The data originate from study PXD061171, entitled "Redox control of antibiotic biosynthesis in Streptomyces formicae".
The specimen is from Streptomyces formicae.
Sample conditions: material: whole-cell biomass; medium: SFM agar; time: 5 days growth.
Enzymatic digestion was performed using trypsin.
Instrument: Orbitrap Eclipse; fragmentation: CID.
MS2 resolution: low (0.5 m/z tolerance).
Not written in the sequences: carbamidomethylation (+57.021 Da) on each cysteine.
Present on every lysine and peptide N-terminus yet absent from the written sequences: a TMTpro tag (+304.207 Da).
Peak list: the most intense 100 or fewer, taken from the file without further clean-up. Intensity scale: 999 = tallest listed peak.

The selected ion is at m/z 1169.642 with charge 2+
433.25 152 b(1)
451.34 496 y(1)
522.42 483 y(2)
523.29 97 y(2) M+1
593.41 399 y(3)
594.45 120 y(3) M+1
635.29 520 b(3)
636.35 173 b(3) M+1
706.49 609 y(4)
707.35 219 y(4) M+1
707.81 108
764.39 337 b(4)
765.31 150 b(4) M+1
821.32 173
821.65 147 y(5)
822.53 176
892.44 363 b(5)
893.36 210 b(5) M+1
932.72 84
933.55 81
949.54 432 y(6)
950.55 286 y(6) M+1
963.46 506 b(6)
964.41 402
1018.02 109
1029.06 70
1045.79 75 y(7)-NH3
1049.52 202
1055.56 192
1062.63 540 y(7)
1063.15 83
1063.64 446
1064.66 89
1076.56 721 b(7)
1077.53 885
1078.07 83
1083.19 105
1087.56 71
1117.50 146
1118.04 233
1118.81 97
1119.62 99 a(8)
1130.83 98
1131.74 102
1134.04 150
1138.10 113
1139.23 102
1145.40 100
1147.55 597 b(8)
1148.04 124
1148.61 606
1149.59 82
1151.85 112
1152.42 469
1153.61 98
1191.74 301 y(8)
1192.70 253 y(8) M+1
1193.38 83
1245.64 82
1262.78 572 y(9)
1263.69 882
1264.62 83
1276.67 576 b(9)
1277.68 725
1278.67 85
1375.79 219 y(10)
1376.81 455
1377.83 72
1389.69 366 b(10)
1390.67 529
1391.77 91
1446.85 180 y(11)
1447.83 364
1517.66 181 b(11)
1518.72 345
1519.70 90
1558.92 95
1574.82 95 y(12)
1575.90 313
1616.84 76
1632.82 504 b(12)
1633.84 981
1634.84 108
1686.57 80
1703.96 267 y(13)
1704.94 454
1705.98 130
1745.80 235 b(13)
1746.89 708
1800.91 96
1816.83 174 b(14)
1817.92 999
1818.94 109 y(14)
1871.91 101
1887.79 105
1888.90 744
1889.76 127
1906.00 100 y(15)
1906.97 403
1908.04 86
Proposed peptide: QSDEQALAELQDLAAK - 99%
PTMs: only the fixed ones
Calculated mass: 2337.2673 Da
Share of listed intensity explained: 43%
Bonds covered: 15 of 15
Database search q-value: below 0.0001
Organism: Streptomyces formicae
Observed mass: 2337.269 Da
Residues whose order the peaks leave open: none